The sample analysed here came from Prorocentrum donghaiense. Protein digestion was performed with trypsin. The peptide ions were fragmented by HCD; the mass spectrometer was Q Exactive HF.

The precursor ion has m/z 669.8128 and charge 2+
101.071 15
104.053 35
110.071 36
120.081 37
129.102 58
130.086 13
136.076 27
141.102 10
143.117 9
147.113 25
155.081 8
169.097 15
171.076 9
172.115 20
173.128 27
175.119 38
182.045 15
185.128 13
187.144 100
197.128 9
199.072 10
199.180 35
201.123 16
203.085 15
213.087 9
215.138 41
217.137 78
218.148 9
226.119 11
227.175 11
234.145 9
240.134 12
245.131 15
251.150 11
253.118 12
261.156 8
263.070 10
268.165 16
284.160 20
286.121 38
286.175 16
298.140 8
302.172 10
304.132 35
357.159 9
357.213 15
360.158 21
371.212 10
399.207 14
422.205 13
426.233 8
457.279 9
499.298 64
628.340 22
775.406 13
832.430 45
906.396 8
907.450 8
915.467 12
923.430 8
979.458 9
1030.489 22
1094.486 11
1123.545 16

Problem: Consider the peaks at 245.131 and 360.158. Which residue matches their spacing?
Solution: The interval measures 115.027 and matches aspartate (D), residue mass 115.027.

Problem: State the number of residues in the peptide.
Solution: 11 residues in total.

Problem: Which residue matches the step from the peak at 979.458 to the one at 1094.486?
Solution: It works out to 115.028, which fits aspartate (D) (residue mass 115.027).

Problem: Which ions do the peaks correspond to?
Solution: 175.12 = y1, 499.30 = y4, 628.34 = y5, 775.41 = y6, 832.43 = y7, 979.46 = y8, 1094.49 = y9, 245.13 = b2, 360.16 = b3, 915.47 = y8-CH4SO, 1030.49 = y9-CH4SO, 217.14 = a2, 101.07 = imm Q, 104.05 = imm M, 120.08 = imm F

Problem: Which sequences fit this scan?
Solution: MLDM(ox)GFEPQVR
Confidence: high

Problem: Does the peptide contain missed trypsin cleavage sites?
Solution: Missed cleavages: none.